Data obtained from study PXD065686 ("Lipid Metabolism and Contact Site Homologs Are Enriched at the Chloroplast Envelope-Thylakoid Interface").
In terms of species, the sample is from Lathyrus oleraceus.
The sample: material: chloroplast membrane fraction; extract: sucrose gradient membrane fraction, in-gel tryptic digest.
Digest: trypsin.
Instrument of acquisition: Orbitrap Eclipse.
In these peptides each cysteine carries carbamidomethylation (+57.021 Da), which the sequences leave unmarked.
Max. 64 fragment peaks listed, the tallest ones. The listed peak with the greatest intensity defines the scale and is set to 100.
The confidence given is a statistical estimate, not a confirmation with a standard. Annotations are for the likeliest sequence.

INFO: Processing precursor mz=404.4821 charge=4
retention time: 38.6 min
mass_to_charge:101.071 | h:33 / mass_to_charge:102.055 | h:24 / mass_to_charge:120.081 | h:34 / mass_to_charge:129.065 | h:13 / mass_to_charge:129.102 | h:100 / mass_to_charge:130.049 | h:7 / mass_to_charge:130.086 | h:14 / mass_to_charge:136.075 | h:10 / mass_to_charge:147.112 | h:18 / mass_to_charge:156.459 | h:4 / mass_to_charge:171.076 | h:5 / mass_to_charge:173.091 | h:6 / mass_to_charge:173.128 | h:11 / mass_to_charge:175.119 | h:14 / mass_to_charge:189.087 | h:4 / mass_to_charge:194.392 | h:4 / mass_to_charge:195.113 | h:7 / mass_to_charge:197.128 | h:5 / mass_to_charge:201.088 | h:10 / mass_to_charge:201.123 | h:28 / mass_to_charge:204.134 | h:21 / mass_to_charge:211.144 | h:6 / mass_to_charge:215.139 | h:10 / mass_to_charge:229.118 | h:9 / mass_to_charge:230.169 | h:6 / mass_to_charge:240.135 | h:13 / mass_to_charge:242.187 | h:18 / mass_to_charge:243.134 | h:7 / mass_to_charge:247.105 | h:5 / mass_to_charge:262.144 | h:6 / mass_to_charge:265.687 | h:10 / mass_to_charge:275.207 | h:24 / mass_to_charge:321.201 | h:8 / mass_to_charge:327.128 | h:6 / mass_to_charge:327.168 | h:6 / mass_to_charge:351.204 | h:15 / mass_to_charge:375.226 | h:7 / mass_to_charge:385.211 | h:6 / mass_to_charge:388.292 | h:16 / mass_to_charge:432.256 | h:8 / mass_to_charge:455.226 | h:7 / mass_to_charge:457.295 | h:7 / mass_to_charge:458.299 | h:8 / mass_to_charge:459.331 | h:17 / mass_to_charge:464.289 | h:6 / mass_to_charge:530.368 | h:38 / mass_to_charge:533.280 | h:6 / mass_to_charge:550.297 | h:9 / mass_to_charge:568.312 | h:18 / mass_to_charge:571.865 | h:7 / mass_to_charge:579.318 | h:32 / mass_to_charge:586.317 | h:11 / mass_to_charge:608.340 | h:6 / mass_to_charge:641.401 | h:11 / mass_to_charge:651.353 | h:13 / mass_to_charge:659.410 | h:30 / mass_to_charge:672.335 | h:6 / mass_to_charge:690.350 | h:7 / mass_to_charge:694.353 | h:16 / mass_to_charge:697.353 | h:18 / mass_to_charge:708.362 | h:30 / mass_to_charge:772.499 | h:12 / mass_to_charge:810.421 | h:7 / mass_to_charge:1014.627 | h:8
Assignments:
129.102,y1-18
530.368,y5
101.071,a2
659.410,y6
275.207,y2
102.055,imm. E
697.353,b7-17
147.112,y1
459.331,y4
388.292,y3
130.086,y1-17
129.065,b2
772.499,y7
641.401,y6-18
265.687,y5^2+
1014.627,y9
321.201,y6-18^2+
571.865,y10^2+
230.169,y4^2+
385.211,int(LEAA)
327.128,b4-18
First choice: GAESQKLELEAALKK
Assignment confidence: 99%
Modified residues: none | Molecular formula: C70H123N19O24 | Mass error: +0.3 ppm | Intensity explained: 47% | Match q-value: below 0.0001 | Source protein: Uncharacterized protein (KIW84_074098, A0A9D4VSV0) | Location: 1230-1244
Probably mixed in: VEDLFGK (2+, m/z 404.22): y2 204.134, b2 229.118, y3 351.204, y4 464.289, y5 579.318, y6 708.362